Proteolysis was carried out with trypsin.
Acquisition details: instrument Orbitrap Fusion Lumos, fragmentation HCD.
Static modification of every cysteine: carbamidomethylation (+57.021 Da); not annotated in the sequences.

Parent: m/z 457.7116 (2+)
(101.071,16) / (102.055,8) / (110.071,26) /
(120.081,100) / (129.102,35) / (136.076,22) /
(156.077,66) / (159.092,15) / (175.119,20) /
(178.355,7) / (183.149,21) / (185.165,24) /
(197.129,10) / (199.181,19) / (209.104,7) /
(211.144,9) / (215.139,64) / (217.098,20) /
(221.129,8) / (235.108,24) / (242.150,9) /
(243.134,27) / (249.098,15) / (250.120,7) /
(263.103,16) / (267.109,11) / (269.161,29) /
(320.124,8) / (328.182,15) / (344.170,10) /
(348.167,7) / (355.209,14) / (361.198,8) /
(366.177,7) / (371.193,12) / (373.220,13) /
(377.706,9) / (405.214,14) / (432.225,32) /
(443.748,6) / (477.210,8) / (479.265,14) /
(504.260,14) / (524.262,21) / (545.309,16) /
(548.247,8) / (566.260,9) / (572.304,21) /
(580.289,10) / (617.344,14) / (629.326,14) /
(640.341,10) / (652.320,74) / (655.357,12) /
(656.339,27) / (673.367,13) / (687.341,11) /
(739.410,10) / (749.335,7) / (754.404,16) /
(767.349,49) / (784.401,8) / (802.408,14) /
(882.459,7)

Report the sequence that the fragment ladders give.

The precursor at m/z 457.7116, charge 2+, has a neutral mass of 913.409 Da.

y ions in order from the C-terminus, measured from water plus a proton (19.018):
y1 175.119: +156.101 = R
y2 361.198: +186.079 = W
y3 524.262: +163.064 = Y
y(n) 652.320: +128.058 = a mass that would fit Q, or A + G
y(n) 767.349: +115.029 = D
Going from the last y ion to the whole peptide (MH+): 147.07 = F

b ladder (N-terminus first), start = proton (1.007):
b2 263.103: +262.096 = a mass that would fit D + F, or M + M
b3 320.124: +57.021 = G

Between the cleavages of b 320.124 and y 524.262, by the precursor mass: 71.04 = A

The spectrum is assigned to FDGAYWR, calculated mass 913.408 Da.

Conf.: 99%
Identified fragments: F immonium = 120.081, Y immonium = 136.076, W immonium = 159.092, y1 = 175.119, a2 = 235.108, b2 = 263.103, b3 = 320.124, y2-17 = 344.170, y2 = 361.198, y3 = 524.262, y5 = 652.320, y6-18 = 749.335, y6 = 767.349
Probably co-isolated: EHVEAWKPIVDAVHAK (4+), giving b2 = 267.109, y3 = 355.209, b3 = 366.177, b5 = 566.260, y6 = 640.341, y7 = 739.410